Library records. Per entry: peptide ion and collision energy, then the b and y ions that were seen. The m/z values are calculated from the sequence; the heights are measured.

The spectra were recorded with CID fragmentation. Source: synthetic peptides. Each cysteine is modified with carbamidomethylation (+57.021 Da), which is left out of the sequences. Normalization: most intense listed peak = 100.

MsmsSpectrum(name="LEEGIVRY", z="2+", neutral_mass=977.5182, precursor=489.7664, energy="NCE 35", mass_to_charge=[182.081, 243.134, 338.182, 368.703, 372.177, 399.229, 429.198, 433.224, 437.251, 542.282, 550.335, 607.356, 641.350, 736.399, 797.452, 865.441], intensity=[10, 54, 19, 2, 13, 16, 4, 3, 38, 13, 6, 34, 6, 100, 16, 6], annotation=["y1", "b2", "y2", "y6++", "b3", "b7++", "b4", "y7++", "y3", "b5", "y4", "y5", "b6", "y6", "b7", "y7"])

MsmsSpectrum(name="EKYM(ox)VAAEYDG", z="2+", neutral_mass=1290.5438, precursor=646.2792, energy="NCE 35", mass_to_charge=[191.066, 258.145, 354.130, 405.197, 421.208, 469.718, 483.172, 551.250, 554.209, 568.244, 581.758, 608.763, 625.246, 667.312, 724.315, 738.349, 809.386, 871.350, 938.429, 1034.414, 1101.492], intensity=[10, 2, 43, 1, 5, 3, 54, 33, 59, 28, 2, 100, 67, 33, 28, 27, 60, 4, 60, 19, 36], annotation=["y2", "b2", "y3", "b7++", "b3", "b8++", "y4", "b9++", "y5", "b4", "y10++", "b10++", "y6", "b5", "y7", "b6", "b7", "y8", "b8", "y9", "b9"])

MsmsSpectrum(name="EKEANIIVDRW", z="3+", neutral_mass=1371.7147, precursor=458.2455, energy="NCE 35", mass_to_charge=[205.097, 288.150, 343.179, 344.692, 361.198, 399.721, 401.235, 449.256, 476.225, 572.267, 575.294, 584.820, 622.343, 685.352, 688.378, 798.436], intensity=[3, 11, 7, 18, 2, 38, 4, 10, 14, 3, 100, 7, 3, 19, 11, 3], annotation=["y1", "y4++", "b6++", "y5++", "y2", "b7++", "y6++", "b8++", "y3", "b5", "y4", "b10++", "y10++", "b6", "y5", "b7"])

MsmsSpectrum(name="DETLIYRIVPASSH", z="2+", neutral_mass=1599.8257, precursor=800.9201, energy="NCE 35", mass_to_charge=[243.109, 330.141, 346.124, 401.178, 498.231, 572.293, 597.299, 628.362, 678.885, 710.383, 723.385, 735.356, 743.407, 866.484, 891.457, 1004.541, 1029.548, 1103.609, 1142.632, 1200.662, 1271.699, 1358.731, 1445.763], intensity=[1, 3, 1, 2, 49, 2, 5, 2, 7, 2, 1, 1, 9, 4, 4, 7, 11, 100, 5, 2, 7, 7, 15], annotation=["y2", "y3", "b3", "y4", "y5", "b5", "y6", "y11++", "y12++", "y7", "b13++", "b6", "y13++", "y8", "b7", "b8", "y9", "b9", "y10", "b10", "b11", "b12", "b13"])

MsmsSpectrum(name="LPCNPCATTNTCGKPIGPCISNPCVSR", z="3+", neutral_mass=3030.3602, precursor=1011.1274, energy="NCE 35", mass_to_charge=[371.175, 485.218, 521.250, 582.270, 595.276, 618.303, 623.787, 680.329, 728.855, 732.346, 742.301, 788.339, 792.903, 813.338, 819.378, 821.414, 893.408, 901.429, 914.386, 921.918, 932.462, 951.953, 970.445, 1050.460, 1059.498, 1092.492, 1107.002, 1110.022, 1129.476, 1145.541, 1189.545, 1207.540, 1225.556, 1230.524, 1246.567, 1274.082, 1331.104, 1359.651, 1390.555, 1411.119, 1429.132, 1447.576, 1456.703, 1459.645, 1575.671, 1641.820], intensity=[4, 12, 1, 2, 4, 15, 4, 1, 27, 6, 3, 1, 6, 6, 14, 9, 7, 9, 4, 2, 4, 7, 3, 2, 12, 5, 2, 22, 3, 12, 17, 8, 10, 2, 31, 100, 26, 4, 2, 20, 1, 3, 47, 10, 8, 1], annotation=["b3", "b4", "y4", "b5", "y10++", "y5", "y11++", "y12++", "y13++", "y6", "b6", "b14++", "y14++", "b7", "y7", "y15++", "b16++", "y16++", "b8", "b17++", "y8", "y17++", "b18++", "b19++", "y19++", "y9", "b20++", "y20++", "b10", "y21++", "y10", "b22++", "y22++", "b11", "y11", "y23++", "y24++", "y12", "b12", "y25++", "b26++", "b13", "y13", "y26++", "b14", "y15"])

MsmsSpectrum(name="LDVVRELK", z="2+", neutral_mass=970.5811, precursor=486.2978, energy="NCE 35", mass_to_charge=[147.113, 229.118, 260.197, 328.187, 356.703, 372.242, 389.239, 429.756, 545.341, 583.356, 644.409, 712.399, 743.477, 825.483, 858.504], intensity=[5, 9, 44, 5, 2, 100, 1, 19, 10, 3, 17, 75, 17, 31, 6], annotation=["y1", "b2", "y2", "b3", "b6++", "y6++", "y3", "y7++", "y4", "b5", "y5", "b6", "y6", "b7", "y7"])

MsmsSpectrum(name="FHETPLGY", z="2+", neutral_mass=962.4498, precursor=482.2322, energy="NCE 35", mass_to_charge=[182.081, 239.103, 285.135, 352.187, 391.695, 414.177, 449.239, 515.225, 550.287, 679.330, 725.362, 782.383], intensity=[49, 67, 3, 3, 20, 5, 32, 29, 5, 2, 100, 64], annotation=["y1", "y2", "b2", "y3", "b7++", "b3", "y4", "b4", "y5", "y6", "b6", "b7"])

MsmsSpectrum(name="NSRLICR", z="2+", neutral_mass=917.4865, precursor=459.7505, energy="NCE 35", mass_to_charge=[175.119, 202.082, 281.163, 292.679, 335.150, 358.183, 359.213, 372.695, 402.729, 448.234, 471.267, 561.318, 584.352, 717.419, 744.382], intensity=[53, 9, 4, 2, 46, 36, 21, 7, 31, 62, 12, 100, 74, 3, 47], annotation=["y1", "b2", "y4++", "b5++", "y2", "b3", "y5++", "b6++", "y6++", "y3", "b4", "y4", "b5", "y5", "b6"])